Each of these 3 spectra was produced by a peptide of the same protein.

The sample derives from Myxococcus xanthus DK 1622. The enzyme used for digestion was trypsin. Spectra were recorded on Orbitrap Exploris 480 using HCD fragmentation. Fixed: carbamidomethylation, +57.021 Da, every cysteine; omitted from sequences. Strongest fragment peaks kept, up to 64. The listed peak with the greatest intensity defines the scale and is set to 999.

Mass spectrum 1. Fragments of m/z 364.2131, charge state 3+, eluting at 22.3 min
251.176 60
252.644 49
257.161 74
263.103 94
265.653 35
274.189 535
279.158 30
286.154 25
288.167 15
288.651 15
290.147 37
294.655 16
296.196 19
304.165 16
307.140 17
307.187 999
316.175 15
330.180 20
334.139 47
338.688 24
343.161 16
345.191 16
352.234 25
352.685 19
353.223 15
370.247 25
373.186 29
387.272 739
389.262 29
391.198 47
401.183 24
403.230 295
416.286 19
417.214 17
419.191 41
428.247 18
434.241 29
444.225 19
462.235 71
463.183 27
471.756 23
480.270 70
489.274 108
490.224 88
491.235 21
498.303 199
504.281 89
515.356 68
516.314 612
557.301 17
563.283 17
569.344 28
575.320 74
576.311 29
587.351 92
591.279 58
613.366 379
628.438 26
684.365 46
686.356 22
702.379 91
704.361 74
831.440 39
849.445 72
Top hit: LKFDAELVR
P(correct): 0.99
Peak annotations: 274.19 -> y2 +VR, 387.27 -> y3 +L, 516.31 -> y4 +E, 587.35 -> y5 +A, 702.38 -> y6 +D, 849.45 -> y7 +F, 489.27 -> y8++ +K, 504.28 -> b4, 252.64 -> b4++, 575.32 -> b5 +A, 288.17 -> b5++, 704.36 -> b6 +E, 352.69 -> b6++, 257.16 -> y2-NH3, 370.25 -> y3-NH3, 498.30 -> y4-H2O, 569.34 -> y5-H2O, 684.37 -> y6-H2O, 831.44 -> y7-H2O, 480.27 -> y8-H2O++, 279.16 -> b5-H2O++, 686.36 -> b6-H2O, 263.10 -> internal-FD, 334.14 -> internal-FDA, 391.20 -> internal-KFD, 462.24 -> internal-KFDA, 463.18 -> internal-FDAE

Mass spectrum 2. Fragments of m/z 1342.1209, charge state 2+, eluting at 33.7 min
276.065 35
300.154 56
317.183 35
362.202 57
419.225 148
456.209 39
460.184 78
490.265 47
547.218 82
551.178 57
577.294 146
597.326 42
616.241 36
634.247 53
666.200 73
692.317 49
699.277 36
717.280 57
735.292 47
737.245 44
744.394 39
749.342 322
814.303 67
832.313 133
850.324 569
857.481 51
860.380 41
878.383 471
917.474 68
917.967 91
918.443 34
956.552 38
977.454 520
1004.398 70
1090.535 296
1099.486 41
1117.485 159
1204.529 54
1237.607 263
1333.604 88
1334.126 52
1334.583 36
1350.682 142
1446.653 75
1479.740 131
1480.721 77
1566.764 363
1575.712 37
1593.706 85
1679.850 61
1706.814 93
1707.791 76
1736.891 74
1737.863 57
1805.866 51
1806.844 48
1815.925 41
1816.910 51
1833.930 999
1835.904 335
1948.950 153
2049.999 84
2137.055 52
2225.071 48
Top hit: LADCSSTDPGLSELFIVEGDSAGGSAK
P(correct): 0.99
Peak annotations: 362.20 -> y4, 419.23 -> y5 +G, 490.27 -> y6 +A, 577.29 -> y7 +S, 692.32 -> y8 +D, 749.34 -> y9 +G, 878.38 -> y10 +E, 977.45 -> y11 +V, 1090.54 -> y12 +I, 1237.61 -> y13 +F, 1350.68 -> y14 +L, 1479.74 -> y15 +E, 1566.76 -> y16 +S, 1679.85 -> y17 +L, 1736.89 -> y18 +G, 1833.93 -> y19 +P, 917.47 -> y19++, 1948.95 -> y20 +D, 2050.00 -> y21 +T, 2137.06 -> y22 +S, 300.15 -> b3 +LAD, 460.18 -> b4 +C, 547.22 -> b5 +S, 634.25 -> b6 +S, 735.29 -> b7 +T, 850.32 -> b8 +D, 1004.40 -> b10 +PG, 1117.49 -> b11 +L, 1204.53 -> b12 +S, 1446.65 -> b14 +EL, 1593.71 -> b15 +F, 1706.81 -> b16 +I, 1805.87 -> b17 +V, 860.38 -> y10-H2O, 1815.93 -> y19-H2O, 1816.91 -> y19-NH3, 616.24 -> b6-H2O, 717.28 -> b7-H2O, 832.31 -> b8-H2O, 1099.49 -> b11-H2O, 1575.71 -> b15-H2O, 1333.60 -> precursor-NH3++, 276.07 -> internal-DC, 597.33 -> internal-PGLSEL

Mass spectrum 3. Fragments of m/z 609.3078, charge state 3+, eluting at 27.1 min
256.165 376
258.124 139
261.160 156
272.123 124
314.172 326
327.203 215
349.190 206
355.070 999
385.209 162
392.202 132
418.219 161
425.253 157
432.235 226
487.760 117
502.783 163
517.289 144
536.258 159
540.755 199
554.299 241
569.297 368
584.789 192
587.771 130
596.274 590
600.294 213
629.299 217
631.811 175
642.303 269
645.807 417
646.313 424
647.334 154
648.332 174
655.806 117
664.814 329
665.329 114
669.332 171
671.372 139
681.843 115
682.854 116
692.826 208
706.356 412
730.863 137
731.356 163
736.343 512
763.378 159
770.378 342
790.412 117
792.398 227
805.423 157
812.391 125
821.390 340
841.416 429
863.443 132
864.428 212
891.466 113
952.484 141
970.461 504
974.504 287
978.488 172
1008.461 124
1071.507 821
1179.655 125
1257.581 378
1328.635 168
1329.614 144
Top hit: LEAALAWTEATDEHIR
P(correct): 0.99
Peak annotations: 554.30 -> y4, 669.33 -> y5 +D, 770.38 -> y6 +T, 841.42 -> y7 +A, 970.46 -> y8 +E, 1071.51 -> y9 +T, 536.26 -> y9++, 1257.58 -> y10 +W, 629.30 -> y10++, 1328.64 -> y11 +A, 664.81 -> y11++, 792.40 -> y14++ +AAL, 314.17 -> b3 +LEA, 385.21 -> b4 +A, 655.81 -> y11-H2O++, 256.17 -> internal-AAL, 272.12 -> internal-EAA, 327.20 -> internal-AALA
Apparently also in the isolation window: NKDFTDRDAQVLGLSTDSEFVHHAWR [z=5] - 432.24 -> y3, 569.30 -> y4, 706.36 -> y5, 805.42 -> y6

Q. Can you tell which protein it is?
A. DNA topoisomerase (ATP-hydrolyzing) (MXAN_2483, Q1D9H0).

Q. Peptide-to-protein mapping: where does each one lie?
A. LKFDAELVR (183-191), LEAALAWTEATDEHIR (260-275), LADCSSTDPGLSELFIVEGDSAGGSAK (415-441).

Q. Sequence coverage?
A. 52 of 643 amino acid residues (8%).